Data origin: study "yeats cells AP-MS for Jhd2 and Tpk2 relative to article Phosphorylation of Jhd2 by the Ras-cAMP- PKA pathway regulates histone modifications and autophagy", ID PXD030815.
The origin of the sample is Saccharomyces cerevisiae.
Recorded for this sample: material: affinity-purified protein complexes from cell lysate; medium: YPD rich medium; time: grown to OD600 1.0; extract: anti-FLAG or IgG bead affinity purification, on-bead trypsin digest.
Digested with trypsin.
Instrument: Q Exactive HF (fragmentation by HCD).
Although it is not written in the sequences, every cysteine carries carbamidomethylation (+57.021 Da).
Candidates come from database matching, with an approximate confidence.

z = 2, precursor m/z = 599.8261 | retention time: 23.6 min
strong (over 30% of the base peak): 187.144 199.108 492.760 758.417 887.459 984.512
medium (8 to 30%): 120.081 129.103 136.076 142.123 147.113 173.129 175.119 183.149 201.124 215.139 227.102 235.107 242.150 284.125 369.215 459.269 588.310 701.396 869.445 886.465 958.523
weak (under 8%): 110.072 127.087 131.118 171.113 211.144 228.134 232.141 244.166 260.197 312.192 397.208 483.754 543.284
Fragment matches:
171.113	GL internal
175.119	y1
187.144	a2
199.108	TP internal
215.139	b2
227.102	PE internal
228.134	NI internal
232.141	y2
284.125	PEG internal
312.192	b3
397.208	PEGL internal
459.269	y4
483.754	y9-H2O^2
492.760	y9^2
543.284	y10^2
588.310	y5
701.396	y6
758.417	y7
869.445	y8-H2O
887.459	y8
984.512	y9
Potential peptides: {"ITPEGLENIGR": "99%"}
PTMs: none
Calculated mass: 1197.6354 Da
Protein match: Histidine biosynthesis trifunctional protein (HIS4, P00815)
Taxon: Saccharomyces cerevisiae
Cleavage: one end was not made by the enzyme
Residues the ladder does not order: N8-I9